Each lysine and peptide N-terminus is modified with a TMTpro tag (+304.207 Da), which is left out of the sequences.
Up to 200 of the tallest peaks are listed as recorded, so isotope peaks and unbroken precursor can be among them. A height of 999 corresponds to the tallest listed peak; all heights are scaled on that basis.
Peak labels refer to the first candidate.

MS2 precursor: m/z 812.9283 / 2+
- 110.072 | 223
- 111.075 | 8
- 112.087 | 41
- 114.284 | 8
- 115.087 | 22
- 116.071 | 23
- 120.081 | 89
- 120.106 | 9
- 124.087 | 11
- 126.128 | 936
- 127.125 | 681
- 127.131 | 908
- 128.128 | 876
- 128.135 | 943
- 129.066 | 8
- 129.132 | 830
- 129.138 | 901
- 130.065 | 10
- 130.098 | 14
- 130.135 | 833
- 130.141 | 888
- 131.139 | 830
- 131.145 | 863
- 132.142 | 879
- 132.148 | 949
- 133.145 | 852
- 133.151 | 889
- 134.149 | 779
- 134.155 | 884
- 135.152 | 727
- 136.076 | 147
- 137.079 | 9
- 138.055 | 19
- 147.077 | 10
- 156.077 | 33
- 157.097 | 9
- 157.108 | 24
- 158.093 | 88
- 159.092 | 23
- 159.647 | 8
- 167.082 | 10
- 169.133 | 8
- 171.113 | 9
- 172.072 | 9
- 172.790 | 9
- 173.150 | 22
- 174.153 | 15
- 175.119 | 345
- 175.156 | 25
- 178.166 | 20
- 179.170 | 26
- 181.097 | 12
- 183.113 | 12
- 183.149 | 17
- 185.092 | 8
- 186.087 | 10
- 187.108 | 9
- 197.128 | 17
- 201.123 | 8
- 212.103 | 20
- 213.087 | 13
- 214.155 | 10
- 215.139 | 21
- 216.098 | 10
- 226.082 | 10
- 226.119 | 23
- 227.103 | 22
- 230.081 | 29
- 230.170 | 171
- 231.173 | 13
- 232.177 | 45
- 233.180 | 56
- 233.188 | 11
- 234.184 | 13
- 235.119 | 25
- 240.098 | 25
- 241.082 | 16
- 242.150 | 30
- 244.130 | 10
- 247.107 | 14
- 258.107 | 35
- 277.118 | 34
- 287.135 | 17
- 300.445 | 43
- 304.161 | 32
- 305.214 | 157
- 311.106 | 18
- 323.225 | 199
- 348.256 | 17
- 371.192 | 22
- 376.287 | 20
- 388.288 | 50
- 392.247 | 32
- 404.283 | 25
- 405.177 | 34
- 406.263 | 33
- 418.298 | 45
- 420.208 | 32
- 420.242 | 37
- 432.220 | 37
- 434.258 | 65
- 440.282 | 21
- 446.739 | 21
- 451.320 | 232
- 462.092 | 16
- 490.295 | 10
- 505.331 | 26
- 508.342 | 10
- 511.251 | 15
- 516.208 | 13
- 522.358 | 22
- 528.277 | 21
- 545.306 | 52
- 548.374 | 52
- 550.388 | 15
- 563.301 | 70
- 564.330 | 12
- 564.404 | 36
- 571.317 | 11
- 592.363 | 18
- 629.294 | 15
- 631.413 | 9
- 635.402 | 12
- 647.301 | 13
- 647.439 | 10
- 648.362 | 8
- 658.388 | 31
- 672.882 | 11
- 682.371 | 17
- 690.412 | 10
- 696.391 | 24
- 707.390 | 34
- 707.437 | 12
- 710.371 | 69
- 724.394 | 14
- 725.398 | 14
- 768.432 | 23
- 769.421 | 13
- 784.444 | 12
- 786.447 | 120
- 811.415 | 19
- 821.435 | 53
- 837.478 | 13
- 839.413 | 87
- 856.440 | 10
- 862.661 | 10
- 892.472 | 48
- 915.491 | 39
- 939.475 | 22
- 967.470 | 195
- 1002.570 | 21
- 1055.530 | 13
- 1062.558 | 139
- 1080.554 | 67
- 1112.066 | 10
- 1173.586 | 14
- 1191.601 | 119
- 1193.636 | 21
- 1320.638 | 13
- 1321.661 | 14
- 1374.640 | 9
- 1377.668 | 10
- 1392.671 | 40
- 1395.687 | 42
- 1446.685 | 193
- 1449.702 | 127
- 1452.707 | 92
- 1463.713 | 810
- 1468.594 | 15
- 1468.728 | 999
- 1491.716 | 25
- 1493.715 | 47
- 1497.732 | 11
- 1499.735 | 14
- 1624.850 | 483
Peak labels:
112.087  imm R-NH3
120.081  imm F
126.128  reporter ion
127.125  reporter ion
127.131  reporter ion
128.128  reporter ion
128.135  reporter ion
129.132  reporter ion
129.138  reporter ion
130.135  reporter ion
130.141  reporter ion
131.139  reporter ion
131.145  reporter ion
132.142  reporter ion
132.148  reporter ion
133.145  reporter ion
133.151  reporter ion
134.149  reporter ion
134.155  reporter ion
135.152  reporter ion
157.108  y1-H2O
158.093  y1-NH3
175.119  y1
287.135  y2-NH3
304.161  y2
305.214  whole tag
371.192  EQI internal
405.177  FEQ internal
406.263  a1
432.220  y3
434.258  b1
528.277  y4-NH3
545.306  y4
563.301  b2
658.388  y5
682.371  a3
710.371  b3
768.432  y6-H2O
769.421  y6-NH3
786.447  y6
811.415  a4
839.413  b4
915.491  y7
939.475  a5
967.470  b5
1062.558  y8
1080.554  b6
1173.586  y9-H2O
1191.601  y9
1193.636  b7
1624.850  precursor
Putative peptide: EEFEQILQER
Certainty: 99%
Other candidates: none found
Modified residues: only the fixed ones
Formula: C65[13C]7H114N16[15N]2O24
Mass error: -0.5 ppm
Share of listed intensity explained: 77%
Cleavages seen: 9 of 9
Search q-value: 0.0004
Taxon: Homo sapiens
Neutral mass: 1623.842 Da
Stretches of unproven order: none

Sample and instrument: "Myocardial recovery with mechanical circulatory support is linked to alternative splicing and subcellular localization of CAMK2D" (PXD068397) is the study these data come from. The sample under study is from Homo sapiens. Enzyme: trypsin. Acquisition instrument: Q Exactive HF-X. Fragment peaks have been charge-reduced to 1+ wherever their charge could be determined.